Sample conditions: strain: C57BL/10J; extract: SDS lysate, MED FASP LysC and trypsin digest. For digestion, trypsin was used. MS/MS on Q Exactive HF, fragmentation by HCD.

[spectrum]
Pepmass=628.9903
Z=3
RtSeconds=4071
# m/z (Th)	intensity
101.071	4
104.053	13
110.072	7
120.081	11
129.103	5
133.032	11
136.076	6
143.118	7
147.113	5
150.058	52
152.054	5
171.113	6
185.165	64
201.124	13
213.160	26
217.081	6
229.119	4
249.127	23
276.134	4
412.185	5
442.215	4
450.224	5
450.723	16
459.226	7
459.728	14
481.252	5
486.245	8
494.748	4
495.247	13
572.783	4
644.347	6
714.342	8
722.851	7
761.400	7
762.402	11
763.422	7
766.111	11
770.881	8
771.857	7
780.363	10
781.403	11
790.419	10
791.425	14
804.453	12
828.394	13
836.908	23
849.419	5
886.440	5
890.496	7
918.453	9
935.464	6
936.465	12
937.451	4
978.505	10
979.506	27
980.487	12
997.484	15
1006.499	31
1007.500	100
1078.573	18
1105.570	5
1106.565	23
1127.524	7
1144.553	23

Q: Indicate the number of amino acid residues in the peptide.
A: Number of residues: 16.

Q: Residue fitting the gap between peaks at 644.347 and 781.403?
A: A gap of 137.056 fits histidine (H), residue mass 137.059.

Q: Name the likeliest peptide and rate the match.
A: {"IVLDNSVFSEHRNLQN": "98%"}

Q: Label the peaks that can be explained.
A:
101.071	imm(Q)
110.072	imm(H)
120.081	imm(F)
185.165	a2
213.160	b2
572.783	y9++
644.347	y5
714.342	y12-NH3++
722.851	y12++
771.857	y13-NH3++
780.363	y13++
781.403	y6
828.394	y14-NH3++
836.908	y14++
886.440	y15++
997.484	y8
1127.524	y9-NH3
1144.553	y9

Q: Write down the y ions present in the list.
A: y5, y6, y8, y9, y12, y13, y14 and y15.

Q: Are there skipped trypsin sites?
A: 1, C-terminal to R12.

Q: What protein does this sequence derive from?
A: Clathrin heavy chain 1 (Cltc, Q68FD5), residues 1011 to 1026; it is shared, with other genes numbering 1.